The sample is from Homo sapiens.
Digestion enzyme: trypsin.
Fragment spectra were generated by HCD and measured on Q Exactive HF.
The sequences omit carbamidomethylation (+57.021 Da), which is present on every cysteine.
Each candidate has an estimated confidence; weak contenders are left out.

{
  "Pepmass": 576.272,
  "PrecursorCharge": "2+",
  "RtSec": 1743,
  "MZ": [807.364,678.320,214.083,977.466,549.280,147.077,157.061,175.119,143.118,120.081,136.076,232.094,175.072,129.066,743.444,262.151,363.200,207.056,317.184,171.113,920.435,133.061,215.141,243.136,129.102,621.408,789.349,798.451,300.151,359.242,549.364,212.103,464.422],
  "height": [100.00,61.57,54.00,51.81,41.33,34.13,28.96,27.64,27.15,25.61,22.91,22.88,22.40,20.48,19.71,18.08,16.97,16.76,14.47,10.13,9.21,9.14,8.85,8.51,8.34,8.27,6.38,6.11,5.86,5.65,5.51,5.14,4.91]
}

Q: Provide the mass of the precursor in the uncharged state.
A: The neutral mass is 1150.529 Da, from (m/z − 1.00728) × 2.

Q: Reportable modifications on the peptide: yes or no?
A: No modification to report.

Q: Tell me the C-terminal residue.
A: R = arginine.

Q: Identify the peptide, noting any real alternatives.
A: SSGLEEWTSR
Est. probability: 99%
Other possibilities: none

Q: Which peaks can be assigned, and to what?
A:
mz,ion
807.36,y6
678.32,y5
214.08,b3-18
977.47,y8
549.28,y4
147.08,a2
157.06,b2-18
175.12,y1
143.12,internal-GL-28
232.09,b3
175.07,b2
262.15,y2
363.20,y3
171.11,internal-GL
215.14,internal-LE-28
243.14,internal-LE
789.35,b7

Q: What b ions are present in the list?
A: b2, b3 and b7.